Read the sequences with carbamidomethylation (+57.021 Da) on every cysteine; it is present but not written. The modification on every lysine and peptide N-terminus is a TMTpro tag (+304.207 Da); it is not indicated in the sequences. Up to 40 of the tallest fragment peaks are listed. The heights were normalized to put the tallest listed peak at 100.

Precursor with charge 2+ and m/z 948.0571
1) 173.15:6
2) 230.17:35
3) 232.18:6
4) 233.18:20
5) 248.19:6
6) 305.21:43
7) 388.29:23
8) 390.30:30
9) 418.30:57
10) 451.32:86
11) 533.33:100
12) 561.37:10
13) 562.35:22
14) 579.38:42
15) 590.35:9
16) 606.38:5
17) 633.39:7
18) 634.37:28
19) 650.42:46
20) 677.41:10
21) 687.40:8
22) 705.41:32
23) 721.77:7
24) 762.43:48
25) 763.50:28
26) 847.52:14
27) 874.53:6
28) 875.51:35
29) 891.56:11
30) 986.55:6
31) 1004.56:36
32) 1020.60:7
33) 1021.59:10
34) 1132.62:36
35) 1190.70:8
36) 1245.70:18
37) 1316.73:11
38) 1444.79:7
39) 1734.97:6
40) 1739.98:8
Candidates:
- LDTAGLEQLAQK | 99%
Modifications: only the fixed ones | Chemical formula: C71[13C]14H145N17[15N]4O26 | Intensity explained: 86% | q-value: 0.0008 | Source protein: Alanine--tRNA ligase, mitochondrial (Aars2, D3ZX08) | Position in protein: 464-475
Assignments:
ion	m/z
y1	451.32
y2	579.38
y3	650.42
y4	763.50
y5	891.56
y6	1020.60
y8	1190.70
b1	418.30
b2	533.33
b3	634.37
b4	705.41
b5	762.43
b6	875.51
b7	1004.56
b8	1132.62
b9	1245.70
b10	1316.73
b11	1444.79
y2-H2O	561.37
y2-NH3	562.35
y3-NH3	633.39
y5-NH3	874.53
b4-H2O	687.40
b7-H2O	986.55
a1	390.30
a3	606.38
a4	677.41
a6	847.52
intact tag	305.21

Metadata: The sample under study is from Rattus norvegicus. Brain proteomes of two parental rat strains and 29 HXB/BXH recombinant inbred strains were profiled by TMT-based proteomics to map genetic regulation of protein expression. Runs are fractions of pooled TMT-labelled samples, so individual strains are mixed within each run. Sample details: material: whole brain. Proteolysis was carried out with trypsin. Tandem mass spectra were obtained on Orbitrap Fusion by means of HCD fragmentation.